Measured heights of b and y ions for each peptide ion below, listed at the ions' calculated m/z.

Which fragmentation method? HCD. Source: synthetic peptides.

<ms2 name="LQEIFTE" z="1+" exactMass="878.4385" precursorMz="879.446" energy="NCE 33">
<peaks>
<ion mz="148.060" int="0.02" annotation="y1"/>
<ion mz="242.150" int="0.74" annotation="b2"/>
<ion mz="249.108" int="0.09" annotation="y2"/>
<ion mz="371.193" int="1.00" annotation="b3"/>
<ion mz="396.177" int="0.04" annotation="y3"/>
<ion mz="484.277" int="0.09" annotation="b4"/>
</peaks>
</ms2>

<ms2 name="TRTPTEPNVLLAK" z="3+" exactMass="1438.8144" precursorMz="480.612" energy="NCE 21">
<peaks>
<ion mz="147.113" int="0.02" annotation="y1"/>
<ion mz="218.150" int="0.04" annotation="y2"/>
<ion mz="258.156" int="0.02" annotation="b2"/>
<ion mz="279.156" int="0.06" annotation="b5^2+"/>
<ion mz="331.234" int="0.04" annotation="y3"/>
<ion mz="343.677" int="0.09" annotation="b6^2+"/>
<ion mz="359.204" int="0.05" annotation="b3"/>
<ion mz="377.745" int="1.00" annotation="y7^2+"/>
<ion mz="392.203" int="0.02" annotation="b7^2+"/>
<ion mz="444.318" int="0.13" annotation="y4"/>
<ion mz="449.225" int="0.02" annotation="b8^2+"/>
<ion mz="498.759" int="0.04" annotation="b9^2+"/>
<ion mz="543.386" int="0.07" annotation="y5"/>
<ion mz="557.304" int="0.15" annotation="b5"/>
<ion mz="657.429" int="0.09" annotation="y6"/>
<ion mz="686.347" int="0.57" annotation="b6"/>
<ion mz="754.482" int="0.54" annotation="y7"/>
<ion mz="883.525" int="0.02" annotation="y8"/>
<ion mz="897.442" int="0.02" annotation="b8"/>
</peaks>
</ms2>

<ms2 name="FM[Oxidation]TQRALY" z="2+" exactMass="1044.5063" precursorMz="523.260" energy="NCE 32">
<peaks>
<ion mz="182.081" int="0.29" annotation="y1"/>
<ion mz="295.111" int="0.15" annotation="b2"/>
<ion mz="295.165" int="0.05" annotation="y2"/>
<ion mz="340.663" int="0.16" annotation="b5^2+"/>
<ion mz="376.181" int="0.15" annotation="b6^2+"/>
<ion mz="522.303" int="0.09" annotation="y4"/>
<ion mz="650.362" int="0.15" annotation="y5"/>
<ion mz="680.318" int="0.05" annotation="b5"/>
<ion mz="751.410" int="1.00" annotation="y6"/>
<ion mz="864.440" int="0.10" annotation="b7"/>
<ion mz="898.445" int="0.12" annotation="y7"/>
</peaks>
</ms2>

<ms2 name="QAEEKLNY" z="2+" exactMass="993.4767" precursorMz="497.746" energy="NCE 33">
<peaks>
<ion mz="182.081" int="1.00" annotation="y1"/>
<ion mz="200.103" int="0.20" annotation="b2"/>
<ion mz="296.124" int="0.43" annotation="y2"/>
<ion mz="329.146" int="0.07" annotation="b3"/>
<ion mz="398.198" int="0.30" annotation="y6^2+"/>
<ion mz="407.209" int="0.64" annotation="b7^2+"/>
<ion mz="409.208" int="0.09" annotation="y3"/>
<ion mz="537.303" int="0.38" annotation="y4"/>
<ion mz="586.283" int="0.03" annotation="b5"/>
<ion mz="666.346" int="0.27" annotation="y5"/>
<ion mz="699.367" int="0.12" annotation="b6"/>
<ion mz="795.388" int="0.35" annotation="y6"/>
<ion mz="813.410" int="0.07" annotation="b7"/>
<ion mz="866.425" int="0.10" annotation="y7"/>
</peaks>
</ms2>

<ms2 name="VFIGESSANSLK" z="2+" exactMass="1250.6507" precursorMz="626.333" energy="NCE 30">
<peaks>
<ion mz="147.113" int="0.10" annotation="y1"/>
<ion mz="247.144" int="0.83" annotation="b2"/>
<ion mz="260.197" int="0.03" annotation="y2"/>
<ion mz="310.174" int="0.01" annotation="y6^2+"/>
<ion mz="347.229" int="0.05" annotation="y3"/>
<ion mz="360.228" int="0.03" annotation="b3"/>
<ion mz="417.250" int="0.01" annotation="b4"/>
<ion mz="461.272" int="0.06" annotation="y4"/>
<ion mz="503.264" int="0.10" annotation="y10^2+"/>
<ion mz="532.309" int="0.04" annotation="y5"/>
<ion mz="576.798" int="0.03" annotation="y11^2+"/>
<ion mz="619.341" int="0.10" annotation="y6"/>
<ion mz="706.373" int="0.27" annotation="y7"/>
<ion mz="835.416" int="0.15" annotation="y8"/>
<ion mz="892.437" int="1.00" annotation="y9"/>
<ion mz="1005.521" int="0.63" annotation="y10"/>
<ion mz="1152.589" int="0.05" annotation="y11"/>
</peaks>
</ms2>

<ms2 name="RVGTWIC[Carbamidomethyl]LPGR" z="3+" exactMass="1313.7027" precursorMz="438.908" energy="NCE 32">
<peaks>
<ion mz="165.100" int="0.07" annotation="y3^2+"/>
<ion mz="175.119" int="0.21" annotation="y1"/>
<ion mz="232.140" int="0.05" annotation="y2"/>
<ion mz="300.666" int="0.03" annotation="b5^2+"/>
<ion mz="301.658" int="0.02" annotation="y5^2+"/>
<ion mz="313.198" int="0.02" annotation="b3"/>
<ion mz="329.193" int="0.84" annotation="y3"/>
<ion mz="414.246" int="0.23" annotation="b4"/>
<ion mz="442.277" int="0.33" annotation="y4"/>
<ion mz="600.325" int="0.87" annotation="b5"/>
<ion mz="602.308" int="1.00" annotation="y5"/>
<ion mz="713.409" int="0.21" annotation="b6"/>
<ion mz="715.392" int="0.10" annotation="y6"/>
<ion mz="873.440" int="0.08" annotation="b7"/>
</peaks>
</ms2>

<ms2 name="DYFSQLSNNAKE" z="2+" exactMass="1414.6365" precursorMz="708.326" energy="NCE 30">
<peaks>
<ion mz="148.060" int="0.20" annotation="y1"/>
<ion mz="276.155" int="0.34" annotation="y2"/>
<ion mz="279.098" int="1.00" annotation="b2"/>
<ion mz="347.193" int="0.11" annotation="y3"/>
<ion mz="426.166" int="0.29" annotation="b3"/>
<ion mz="452.230" int="0.03" annotation="y8^2+"/>
<ion mz="461.235" int="0.13" annotation="y4"/>
<ion mz="495.746" int="0.02" annotation="y9^2+"/>
<ion mz="513.198" int="0.11" annotation="b4"/>
<ion mz="569.280" int="0.04" annotation="y10^2+"/>
<ion mz="575.278" int="0.16" annotation="y5"/>
<ion mz="641.257" int="0.04" annotation="b5"/>
<ion mz="662.310" int="0.68" annotation="y6"/>
<ion mz="754.341" int="0.07" annotation="b6"/>
<ion mz="775.394" int="0.47" annotation="y7"/>
<ion mz="903.453" int="0.18" annotation="y8"/>
<ion mz="990.485" int="0.62" annotation="y9"/>
<ion mz="1069.458" int="0.01" annotation="b9"/>
<ion mz="1137.553" int="0.25" annotation="y10"/>
<ion mz="1140.496" int="0.02" annotation="b10"/>
</peaks>
</ms2>

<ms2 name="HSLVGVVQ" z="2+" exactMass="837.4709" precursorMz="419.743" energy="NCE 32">
<peaks>
<ion mz="147.076" int="1.00" annotation="y1"/>
<ion mz="219.129" int="0.08" annotation="b4^2+"/>
<ion mz="225.098" int="0.24" annotation="b2"/>
<ion mz="246.145" int="0.26" annotation="y2"/>
<ion mz="338.182" int="0.24" annotation="b3"/>
<ion mz="437.251" int="0.11" annotation="b4"/>
<ion mz="494.272" int="0.41" annotation="b5"/>
<ion mz="593.341" int="0.53" annotation="b6"/>
<ion mz="692.409" int="0.06" annotation="b7"/>
</peaks>
</ms2>